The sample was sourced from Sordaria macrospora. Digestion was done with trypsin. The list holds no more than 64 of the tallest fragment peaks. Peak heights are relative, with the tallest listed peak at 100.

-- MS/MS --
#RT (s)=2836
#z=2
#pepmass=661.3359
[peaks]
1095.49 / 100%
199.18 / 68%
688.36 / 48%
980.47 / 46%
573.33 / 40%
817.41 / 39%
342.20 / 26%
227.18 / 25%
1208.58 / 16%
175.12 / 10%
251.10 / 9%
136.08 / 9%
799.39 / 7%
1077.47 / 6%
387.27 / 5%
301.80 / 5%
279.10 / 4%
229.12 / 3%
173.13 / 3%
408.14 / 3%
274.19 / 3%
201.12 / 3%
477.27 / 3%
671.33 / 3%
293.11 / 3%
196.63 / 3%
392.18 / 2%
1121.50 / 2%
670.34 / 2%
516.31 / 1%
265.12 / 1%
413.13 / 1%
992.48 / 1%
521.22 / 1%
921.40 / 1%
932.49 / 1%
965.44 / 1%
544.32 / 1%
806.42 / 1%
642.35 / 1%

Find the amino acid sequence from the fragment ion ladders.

Precursor: m/z 661.3359; charge: 2+; neutral mass: 1320.657 Da.

y ladder, starting at 19.018 for water plus a proton, read from the C-terminus:
y1 175.12: +156.10 = R
y2 274.19: +99.07 = V
y3 387.27: +113.08 = L/I
y4 516.31: +129.04 = E
y5 573.33: +57.02 = G
y6 688.36: +115.03 = a gap consistent with D
y7 817.41: +129.05 = E
y8 980.47: +163.06 = Y
y9 1095.49: +115.02 = D
y10 1208.58: +113.09 = L/I
Taking the last y ion from MH+ leaves 113.08 = L/I

Beginning at a proton (1.007), read the b ions from the N-terminus:
b2 227.18: +226.17 = a gap consistent with L/I + L/I
b3 342.20: +115.02 = D

The steps fix LLDYE(115.03 Da)GELVR, where a mass stands for residues that they leave open. Mass does not tell L from I, so L stands for either.

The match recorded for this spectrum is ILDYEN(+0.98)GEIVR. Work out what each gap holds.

The gap of 115.03 is N(+0.98), calculated 115.027.
Calculated mass 1320.656 Da; observed 1320.657 Da.

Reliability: 99%
Identified fragments:
136.08: immonium Y
175.12: y1
199.18: a2
201.12: int. LD-CO
227.18: b2
229.12: int. LD
251.10: int. DY-CO
265.12: int. YE-CO
274.19: y2
279.10: int. DY
293.11: int. YE
342.20: b3
387.27: y3
392.18: int. LDY
408.14: int. DYE
516.31: y4
521.22: int. LDYE
573.33: y5
671.33: y6-NH3
688.36: y6
799.39: y7-H2O
817.41: y7
980.47: y8
1095.49: y9
1208.58: y10